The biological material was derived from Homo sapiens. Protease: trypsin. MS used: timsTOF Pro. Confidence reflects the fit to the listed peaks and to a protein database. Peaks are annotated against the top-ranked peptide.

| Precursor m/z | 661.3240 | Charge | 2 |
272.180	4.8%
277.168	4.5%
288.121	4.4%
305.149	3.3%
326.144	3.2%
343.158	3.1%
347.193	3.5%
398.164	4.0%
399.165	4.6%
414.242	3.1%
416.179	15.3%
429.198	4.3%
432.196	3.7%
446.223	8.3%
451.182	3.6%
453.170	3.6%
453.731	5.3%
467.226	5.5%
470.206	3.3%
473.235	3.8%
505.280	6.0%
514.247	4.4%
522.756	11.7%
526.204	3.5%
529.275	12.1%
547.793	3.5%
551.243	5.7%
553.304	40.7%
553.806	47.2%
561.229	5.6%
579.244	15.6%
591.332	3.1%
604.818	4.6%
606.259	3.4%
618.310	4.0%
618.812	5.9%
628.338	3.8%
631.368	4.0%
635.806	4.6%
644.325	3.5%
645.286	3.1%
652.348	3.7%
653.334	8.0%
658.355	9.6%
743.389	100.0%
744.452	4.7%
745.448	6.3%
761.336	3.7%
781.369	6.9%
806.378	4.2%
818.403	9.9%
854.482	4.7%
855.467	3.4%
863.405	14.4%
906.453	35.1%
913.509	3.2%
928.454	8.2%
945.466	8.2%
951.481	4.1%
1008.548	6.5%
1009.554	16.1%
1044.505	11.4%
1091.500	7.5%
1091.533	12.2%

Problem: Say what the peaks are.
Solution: {"446.223": "y3", "743.389": "y6", "906.453": "y7", "453.731": "y7(2+)", "1091.533": "y9", "288.121": "b3", "416.179": "b4", "579.244": "b5", "429.198": "y3-NH3", "561.229": "b5-H2O"}

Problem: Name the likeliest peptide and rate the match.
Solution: TEGQYPSIC(pam)PR [fairly confident]
Probably mixed in: GSAPPGPVPEGSIR/2 at m/z 660.85, with b6 467.226, y6 658.355, y8 854.482, y10 1008.548